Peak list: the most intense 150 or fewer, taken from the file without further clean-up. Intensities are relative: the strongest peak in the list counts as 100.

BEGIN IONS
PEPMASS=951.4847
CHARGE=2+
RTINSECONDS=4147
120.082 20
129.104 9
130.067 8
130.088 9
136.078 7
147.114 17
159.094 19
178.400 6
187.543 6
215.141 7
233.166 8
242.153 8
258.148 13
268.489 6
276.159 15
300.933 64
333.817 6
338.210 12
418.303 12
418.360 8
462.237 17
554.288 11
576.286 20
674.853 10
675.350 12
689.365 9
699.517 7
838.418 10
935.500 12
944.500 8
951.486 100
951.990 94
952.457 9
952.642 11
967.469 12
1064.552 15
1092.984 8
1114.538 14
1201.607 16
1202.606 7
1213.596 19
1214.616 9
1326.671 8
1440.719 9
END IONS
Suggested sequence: [-17.0265]-QILTDFHEFVLNWEK - 99%
PTMs: cyclisation to pyroglutamate on the N-terminus
Molecular formula: C91H128N20O25
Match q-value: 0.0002
Observed mass: 1900.955 Da
Matched peaks: 951.49 prec++; 951.99 prec++ isotope; 120.08 F immonium; 576.29 y4; 159.09 W immonium; 1213.60 b10; 462.24 y3; 147.11 y1; 1201.61 y9; 1064.55 y8; 276.16 y2; 1114.54 b9; 258.15 y2-H2O; 338.21 b3; 967.47 b8; 675.35 y10++ isotope; 935.50 y7; 554.29 b5; 838.42 b7; 674.85 y10++; 130.09 y1-NH3; 1440.72 b12; 689.37 y5; 129.10 y1-H2O; 1326.67 b11; 215.14 internal LT; 1202.61 y9 isotope

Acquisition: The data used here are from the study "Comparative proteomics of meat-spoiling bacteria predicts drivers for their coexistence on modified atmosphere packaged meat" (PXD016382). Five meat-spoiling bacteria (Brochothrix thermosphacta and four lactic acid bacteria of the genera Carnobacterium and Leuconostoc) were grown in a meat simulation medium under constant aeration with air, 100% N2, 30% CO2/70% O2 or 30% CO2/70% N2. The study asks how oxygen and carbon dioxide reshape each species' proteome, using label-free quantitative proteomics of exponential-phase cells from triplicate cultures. Recorded for this sample: material: bacterial cells; medium: meat simulation medium; time: exponential growth phase. Digestion protease: trypsin. The mass spectrometer used was Q Exactive HF-X, with HCD as the fragmentation method.